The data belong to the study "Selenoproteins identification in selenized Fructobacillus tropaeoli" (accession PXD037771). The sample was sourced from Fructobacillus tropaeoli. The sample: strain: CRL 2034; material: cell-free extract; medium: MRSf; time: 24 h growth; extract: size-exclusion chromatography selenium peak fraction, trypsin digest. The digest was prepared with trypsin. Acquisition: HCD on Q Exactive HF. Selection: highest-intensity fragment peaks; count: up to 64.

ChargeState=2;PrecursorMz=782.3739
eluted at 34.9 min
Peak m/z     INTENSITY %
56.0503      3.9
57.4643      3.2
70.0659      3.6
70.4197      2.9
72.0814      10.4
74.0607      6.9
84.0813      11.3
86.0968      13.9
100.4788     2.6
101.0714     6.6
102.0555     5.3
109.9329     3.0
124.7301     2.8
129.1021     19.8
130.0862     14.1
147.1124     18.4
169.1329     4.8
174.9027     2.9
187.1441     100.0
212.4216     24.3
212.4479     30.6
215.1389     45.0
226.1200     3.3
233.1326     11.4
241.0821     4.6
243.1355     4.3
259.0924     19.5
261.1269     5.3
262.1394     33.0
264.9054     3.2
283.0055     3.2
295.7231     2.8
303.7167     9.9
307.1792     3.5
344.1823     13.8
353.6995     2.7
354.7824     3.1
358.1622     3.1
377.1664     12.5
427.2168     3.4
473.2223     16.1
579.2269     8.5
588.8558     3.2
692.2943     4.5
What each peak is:
y1: 147.1124
y2: 262.1394
y3: 377.1664
y5: 579.2269
b2: 215.1389
b3: 344.1823
b4: 473.2223
y1-H2O: 129.1021
y1-NH3: 130.0862
a1: 74.0607
a2: 187.1441
int EE-H2O: 241.0821
int LE: 243.1355
int EE: 259.0924
int EEV: 358.1622
immonium V: 72.0814
immonium K-NH3: 84.0813
immonium L/I: 86.0968
immonium E: 102.0555
Proposed sequence: TLEEVGDKLSDDDK
Reliability: very strong
Elemental formula: C64H106N16O29
Theoretical neutral mass: 1562.7312 Da
Share of listed intensity explained: 71%
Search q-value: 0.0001
From protein: Chaperone protein DnaK (dnaK, A0ABN9YJH5)
Residues: 520-533
Protein's organism: Fructobacillus tropaeoli
Stretches of unproven order: T1-L2, V5-L9, S10-D11